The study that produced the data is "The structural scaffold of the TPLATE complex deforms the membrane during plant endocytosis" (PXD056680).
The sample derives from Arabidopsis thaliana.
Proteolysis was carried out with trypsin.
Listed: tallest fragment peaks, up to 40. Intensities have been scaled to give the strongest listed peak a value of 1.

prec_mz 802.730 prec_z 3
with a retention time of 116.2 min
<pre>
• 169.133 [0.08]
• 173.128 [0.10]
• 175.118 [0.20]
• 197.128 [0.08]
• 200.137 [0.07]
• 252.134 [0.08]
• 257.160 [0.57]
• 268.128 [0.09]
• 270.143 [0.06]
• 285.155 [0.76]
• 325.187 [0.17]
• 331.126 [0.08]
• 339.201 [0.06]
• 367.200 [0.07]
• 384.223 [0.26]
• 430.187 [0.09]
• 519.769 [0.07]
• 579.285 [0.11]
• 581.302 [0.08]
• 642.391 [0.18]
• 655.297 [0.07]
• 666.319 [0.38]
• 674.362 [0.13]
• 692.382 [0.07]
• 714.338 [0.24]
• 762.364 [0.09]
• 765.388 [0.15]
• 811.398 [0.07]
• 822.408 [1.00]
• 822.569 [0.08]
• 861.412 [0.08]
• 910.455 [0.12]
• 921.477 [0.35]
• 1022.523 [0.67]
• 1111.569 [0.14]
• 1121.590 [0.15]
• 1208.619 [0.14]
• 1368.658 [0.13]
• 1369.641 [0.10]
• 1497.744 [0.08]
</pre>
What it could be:
* [Carbamidomethyl]-NLVSQDPVQC[Carbamidomethyl]SVTVGVSQFER, 0.65
Peak assignments:
822.408  y7
285.155  b2
1022.523  y9
257.160  a2
666.319  y5
921.477  y8
384.223  b3
714.338  b6
175.118  y1
325.187  internal PVQ
1121.590  y10
765.388  y6
1208.619  y11
1368.658  y12
910.455  b8
579.285  y4
268.128  b2-NH3
169.133  internal PV-CO
581.302  b5-H2O
331.126  internal SQD
197.128  internal PV
367.200  b3-NH3
811.398  b7